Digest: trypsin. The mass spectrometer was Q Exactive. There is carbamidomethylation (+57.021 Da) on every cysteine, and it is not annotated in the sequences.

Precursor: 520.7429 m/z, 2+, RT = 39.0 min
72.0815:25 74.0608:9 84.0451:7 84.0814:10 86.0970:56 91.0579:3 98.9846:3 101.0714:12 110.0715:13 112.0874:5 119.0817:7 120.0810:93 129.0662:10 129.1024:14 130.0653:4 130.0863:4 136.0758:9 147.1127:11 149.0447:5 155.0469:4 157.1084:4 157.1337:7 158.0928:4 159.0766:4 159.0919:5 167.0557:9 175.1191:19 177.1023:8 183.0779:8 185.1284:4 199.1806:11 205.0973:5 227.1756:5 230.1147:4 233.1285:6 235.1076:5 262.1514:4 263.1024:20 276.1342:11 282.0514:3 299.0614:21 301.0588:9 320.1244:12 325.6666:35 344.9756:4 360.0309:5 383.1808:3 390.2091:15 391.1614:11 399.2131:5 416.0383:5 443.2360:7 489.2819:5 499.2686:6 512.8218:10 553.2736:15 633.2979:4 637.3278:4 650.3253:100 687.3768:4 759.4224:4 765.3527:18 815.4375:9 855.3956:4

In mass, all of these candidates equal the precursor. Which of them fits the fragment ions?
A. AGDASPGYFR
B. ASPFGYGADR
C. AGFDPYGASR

C

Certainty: secure
Marked peaks: 175.12: y1; 262.15: y2; 390.21: y4; 553.27: y5; 650.33: y6; 325.67: y6++; 765.35: y7; 383.18: y7++; 129.07: b2; 276.13: b3; 391.16: b4; 157.11: y1-H2O; 158.09: y1-NH3; 633.30: y6-NH3; 101.07: a2; 159.08: AS internal; 177.10: GF-CO internal; 205.10: GF internal; 235.11: FD-CO internal; 263.10: FD internal; 320.12: GFD internal; 112.09: immonium R-NH3; 120.08: immonium F; 136.08: immonium Y